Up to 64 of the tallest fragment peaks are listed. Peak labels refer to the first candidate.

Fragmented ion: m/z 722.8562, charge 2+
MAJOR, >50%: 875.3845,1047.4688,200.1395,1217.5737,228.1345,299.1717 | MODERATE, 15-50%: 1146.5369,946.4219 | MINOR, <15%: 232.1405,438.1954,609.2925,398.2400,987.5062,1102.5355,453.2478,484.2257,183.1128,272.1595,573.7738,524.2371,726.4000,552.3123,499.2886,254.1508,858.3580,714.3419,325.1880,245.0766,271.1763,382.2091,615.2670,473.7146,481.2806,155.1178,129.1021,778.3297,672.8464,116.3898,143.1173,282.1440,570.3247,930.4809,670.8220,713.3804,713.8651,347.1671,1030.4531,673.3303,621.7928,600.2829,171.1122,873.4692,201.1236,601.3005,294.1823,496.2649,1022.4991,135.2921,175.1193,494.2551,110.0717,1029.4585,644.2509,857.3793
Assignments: 110.0717: Imm-H; 143.1173: internal AV-CO; 171.1122: internal AV; 175.1193: y1; 183.1128: internal VT-H2O; 200.1395: a2; 201.1236: internal VT; 228.1345: b2; 232.1405: y2; 254.1508: internal AVT-H2O; 271.1763: a3; 272.1595: internal AVT; 282.1440: b3-NH3; 299.1717: b3; 347.1671: y3; 398.2400: b4; 438.1954: y7++; 473.7146: y8++; 481.2806: b5-H2O; 484.2257: y4; 499.2886: b5; 524.2371: y9++; 552.3123: b6-H2O; 570.3247: b6; 573.7738: y10++; 600.2829: y11-H2O++; 609.2925: y11++; 615.2670: y5; 644.2509: internal PYMHD; 714.3419: precursor-NH3++; 778.3297: y6; 857.3793: y7-H2O; 858.3580: y7-NH3; 875.3845: y7; 946.4219: y8; 1029.4585: y9-H2O; 1047.4688: y9; 1146.5369: y10; 1217.5737: y11
Peptide: NIAVTAPYMHDGR [0.99]
Molecular formula: C62H97N19O19S; Intensity explained: 88%; Backbone bonds with an ion: 11 of 12; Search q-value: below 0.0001; Observed mass: 1443.698 Da

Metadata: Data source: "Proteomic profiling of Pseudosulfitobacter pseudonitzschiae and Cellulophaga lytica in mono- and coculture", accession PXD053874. The study's record names Cellulophaga lytica and Pseudosulfitobacter pseudonitzschiae. Sample conditions: material: cells from agar colonies; medium: RMAR agar (1.2% agar). Cleavage enzyme: trypsin. Fragmentation: HCD; instrument: Orbitrap Exploris 480.